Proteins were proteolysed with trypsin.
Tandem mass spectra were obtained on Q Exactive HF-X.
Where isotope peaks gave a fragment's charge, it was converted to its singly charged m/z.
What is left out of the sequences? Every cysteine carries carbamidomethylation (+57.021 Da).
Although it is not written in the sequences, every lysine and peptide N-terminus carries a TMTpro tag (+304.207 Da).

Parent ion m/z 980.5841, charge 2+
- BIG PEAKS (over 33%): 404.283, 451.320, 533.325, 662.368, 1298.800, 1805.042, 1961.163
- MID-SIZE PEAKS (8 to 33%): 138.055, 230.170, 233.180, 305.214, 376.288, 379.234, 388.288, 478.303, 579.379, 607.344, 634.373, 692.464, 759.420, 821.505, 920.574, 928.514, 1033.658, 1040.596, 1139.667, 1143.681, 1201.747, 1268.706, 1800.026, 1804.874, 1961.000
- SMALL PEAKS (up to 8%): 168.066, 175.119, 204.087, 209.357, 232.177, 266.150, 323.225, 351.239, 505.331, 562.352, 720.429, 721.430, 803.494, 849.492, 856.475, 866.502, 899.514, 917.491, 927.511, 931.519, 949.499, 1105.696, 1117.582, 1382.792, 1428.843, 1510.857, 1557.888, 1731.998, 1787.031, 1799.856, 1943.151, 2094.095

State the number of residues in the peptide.
Number of residues: 12.

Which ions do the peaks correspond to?
266.150 [int. PPA]; 305.214 [intact tag]; 376.288 [a1]; 379.234 [int. PPAL]; 404.283 [b1]; 451.320 [y1]; 478.303 [int. PPALV]; 505.331 [a2]; 533.325 [b2]; 562.352 [y2-17]; 579.379 [y2]; 607.344 [int. PPALVE]; 634.373 [a3]; 662.368 [b3]; 692.464 [y3]; 759.420 [b4]; 803.494 [y4-18]; 821.505 [y4]; 856.475 [b5]; 899.514 [a6]; 920.574 [y5]; 927.511 [b6]; 928.514 [b6 iso1]; 1033.658 [y6]; 1040.596 [b7]; 1139.667 [b8]; 1201.747 [y8]; 1268.706 [b9]; 1298.800 [y9]

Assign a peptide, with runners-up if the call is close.
VEEPPALVELQK
Confidence in the match: 99%

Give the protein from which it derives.
ATP synthase mitochondrial F1 complex assembly factor 2 (ATPAF2, A0A9F2N7H9), residues 112 to 123.

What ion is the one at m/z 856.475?
The peak at m/z 856.475 belongs to b5, i.e. the first 5 residues (VEEPP), charge 1+.